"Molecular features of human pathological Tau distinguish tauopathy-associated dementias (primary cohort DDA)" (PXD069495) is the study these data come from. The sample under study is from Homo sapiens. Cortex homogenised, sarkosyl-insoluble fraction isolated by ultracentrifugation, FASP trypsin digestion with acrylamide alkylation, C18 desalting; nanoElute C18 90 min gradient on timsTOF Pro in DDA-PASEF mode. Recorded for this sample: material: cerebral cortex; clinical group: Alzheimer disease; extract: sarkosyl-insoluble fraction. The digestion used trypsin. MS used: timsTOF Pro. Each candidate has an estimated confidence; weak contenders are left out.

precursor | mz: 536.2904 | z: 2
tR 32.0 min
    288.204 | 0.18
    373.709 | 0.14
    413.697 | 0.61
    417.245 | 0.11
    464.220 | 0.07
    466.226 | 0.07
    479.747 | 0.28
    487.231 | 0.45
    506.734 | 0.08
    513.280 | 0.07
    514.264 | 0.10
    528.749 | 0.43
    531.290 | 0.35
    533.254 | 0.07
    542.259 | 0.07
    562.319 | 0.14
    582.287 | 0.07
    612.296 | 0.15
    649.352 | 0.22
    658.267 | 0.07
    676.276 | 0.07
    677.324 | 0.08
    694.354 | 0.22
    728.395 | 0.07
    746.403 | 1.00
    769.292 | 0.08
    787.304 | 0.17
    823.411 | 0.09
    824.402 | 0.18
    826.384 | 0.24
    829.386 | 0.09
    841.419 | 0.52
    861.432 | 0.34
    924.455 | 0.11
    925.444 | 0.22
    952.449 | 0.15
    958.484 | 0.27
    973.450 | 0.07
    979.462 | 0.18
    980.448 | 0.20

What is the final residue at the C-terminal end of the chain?
Lysine (K)

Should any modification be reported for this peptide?
No reportable modification.

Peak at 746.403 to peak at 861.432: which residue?
A gap of 115.029 fits aspartate (D), residue mass 115.027.

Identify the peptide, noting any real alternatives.
IPDPSSINTK 0.99

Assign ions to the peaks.
y7++ 373.709, y9++ 479.747, y5+ 562.319, y6+ 649.352, y7-H2O+ 728.395, y7+ 746.403, y8+ 861.432, y9+ 958.484

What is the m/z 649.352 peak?
m/z 649.352 is assigned as y6+, that is, the last 6 residues (SSINTK), charge 1+.